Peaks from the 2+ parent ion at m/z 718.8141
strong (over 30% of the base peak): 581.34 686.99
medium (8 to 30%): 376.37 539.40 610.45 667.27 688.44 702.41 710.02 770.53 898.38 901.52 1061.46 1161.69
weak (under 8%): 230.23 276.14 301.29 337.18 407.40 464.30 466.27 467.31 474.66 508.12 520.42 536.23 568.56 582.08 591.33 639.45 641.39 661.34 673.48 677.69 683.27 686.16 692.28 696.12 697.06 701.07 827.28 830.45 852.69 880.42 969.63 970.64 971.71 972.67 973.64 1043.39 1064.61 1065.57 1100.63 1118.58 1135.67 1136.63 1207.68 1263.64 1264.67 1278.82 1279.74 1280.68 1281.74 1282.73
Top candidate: DC[Carbamidomethyl]PYMC[Carbamidomethyl]AYK[TMT6plex] (0.99)
PTMs: carbamidomethylation on C2, carbamidomethylation on C6 and a TMT 6/10/11-plex tag on K9; Theoretical neutral mass: 1435.6137 Da; Error: -0.1 ppm; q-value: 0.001; Organism: Homo sapiens; Neutral mass: 1435.614 Da
Fragment assignments:
m/z 376.37: y1
m/z 539.40: y2
m/z 610.45: y3
m/z 770.53: y4
m/z 901.52: y5
m/z 1064.61: y6
m/z 1161.69: y7
m/z 581.34: y7²⁺
m/z 661.34: y8²⁺
m/z 276.14: b2
m/z 536.23: b4
m/z 667.27: b5
m/z 827.28: b6
m/z 898.38: b7
m/z 1061.46: b8
m/z 880.42: b7-H2O
m/z 1043.39: b8-H2O
m/z 710.02: parent-H2O²⁺
m/z 1065.57: y6 M+1

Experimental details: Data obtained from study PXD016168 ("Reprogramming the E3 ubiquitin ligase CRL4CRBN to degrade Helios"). The sample originates from Homo sapiens. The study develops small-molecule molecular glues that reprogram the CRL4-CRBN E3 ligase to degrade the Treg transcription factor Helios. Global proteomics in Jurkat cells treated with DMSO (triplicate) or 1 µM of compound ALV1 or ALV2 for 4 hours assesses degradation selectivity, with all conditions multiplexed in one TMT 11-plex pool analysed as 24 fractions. Conditions of this sample: run type: fraction series; strain: Jurkat; material: cells; health: T-cell acute lymphoblastic leukemia cell line; time: 4 hours; tmt channels: vehicle (DMSO) x3, ALV1 1 µM, ALV2 1 µM; fraction: 19. The proteins had been digested by trypsin. Data were collected with CID fragmentation on Orbitrap Fusion Lumos. Expect fragment mass errors of up to 0.5 m/z.